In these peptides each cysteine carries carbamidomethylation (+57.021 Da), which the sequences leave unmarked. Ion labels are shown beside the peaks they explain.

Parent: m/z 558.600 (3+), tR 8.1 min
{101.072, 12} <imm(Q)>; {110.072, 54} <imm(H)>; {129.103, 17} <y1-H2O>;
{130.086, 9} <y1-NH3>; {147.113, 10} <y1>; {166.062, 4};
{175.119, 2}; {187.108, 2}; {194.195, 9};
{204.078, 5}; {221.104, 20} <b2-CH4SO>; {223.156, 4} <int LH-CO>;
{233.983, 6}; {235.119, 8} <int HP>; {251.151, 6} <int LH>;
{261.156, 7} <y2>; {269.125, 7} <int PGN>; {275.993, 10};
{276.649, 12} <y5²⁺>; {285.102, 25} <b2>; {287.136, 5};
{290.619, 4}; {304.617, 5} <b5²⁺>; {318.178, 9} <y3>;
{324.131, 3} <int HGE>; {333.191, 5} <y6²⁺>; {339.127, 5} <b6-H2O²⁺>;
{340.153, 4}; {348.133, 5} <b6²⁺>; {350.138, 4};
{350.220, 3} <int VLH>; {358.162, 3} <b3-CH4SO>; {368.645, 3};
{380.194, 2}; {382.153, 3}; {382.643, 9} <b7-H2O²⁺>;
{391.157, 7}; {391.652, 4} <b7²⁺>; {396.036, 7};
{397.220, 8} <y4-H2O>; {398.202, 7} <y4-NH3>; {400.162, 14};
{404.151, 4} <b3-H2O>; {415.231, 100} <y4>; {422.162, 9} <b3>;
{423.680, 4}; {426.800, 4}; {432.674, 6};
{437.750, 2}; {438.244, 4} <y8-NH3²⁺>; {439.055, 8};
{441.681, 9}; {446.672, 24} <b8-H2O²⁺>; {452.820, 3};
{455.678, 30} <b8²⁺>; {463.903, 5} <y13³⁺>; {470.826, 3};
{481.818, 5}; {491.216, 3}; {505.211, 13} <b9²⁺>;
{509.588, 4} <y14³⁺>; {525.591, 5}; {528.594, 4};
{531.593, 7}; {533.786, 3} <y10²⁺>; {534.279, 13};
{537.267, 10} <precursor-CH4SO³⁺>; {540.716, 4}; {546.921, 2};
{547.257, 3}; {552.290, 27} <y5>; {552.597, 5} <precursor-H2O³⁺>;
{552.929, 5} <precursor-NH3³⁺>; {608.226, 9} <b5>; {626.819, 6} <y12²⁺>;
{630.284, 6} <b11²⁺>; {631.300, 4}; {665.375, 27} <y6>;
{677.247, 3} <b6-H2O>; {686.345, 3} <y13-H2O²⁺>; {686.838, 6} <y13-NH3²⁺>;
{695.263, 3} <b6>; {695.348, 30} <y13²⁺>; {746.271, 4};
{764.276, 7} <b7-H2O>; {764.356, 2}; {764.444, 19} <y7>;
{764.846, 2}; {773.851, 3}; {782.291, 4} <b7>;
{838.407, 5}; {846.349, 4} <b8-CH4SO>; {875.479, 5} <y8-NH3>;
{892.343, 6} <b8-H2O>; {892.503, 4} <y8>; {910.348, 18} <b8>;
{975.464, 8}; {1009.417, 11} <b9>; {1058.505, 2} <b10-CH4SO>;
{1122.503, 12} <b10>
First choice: M[+15.9949]HHGESSQVLHPGNK - 0.99
Modifications: oxidation on M1; Molecular formula: C69H108N24O23S; Bonds covered: 13 of 14; From protein: Alpha-1B-glycoprotein (A1BG, P04217); Neutral mass: 1672.778 Da; Order not shown by the fragments: G4-E5

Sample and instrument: Material from Homo sapiens was analysed. Recorded for this sample: material: blood plasma. Fragmentation: HCD.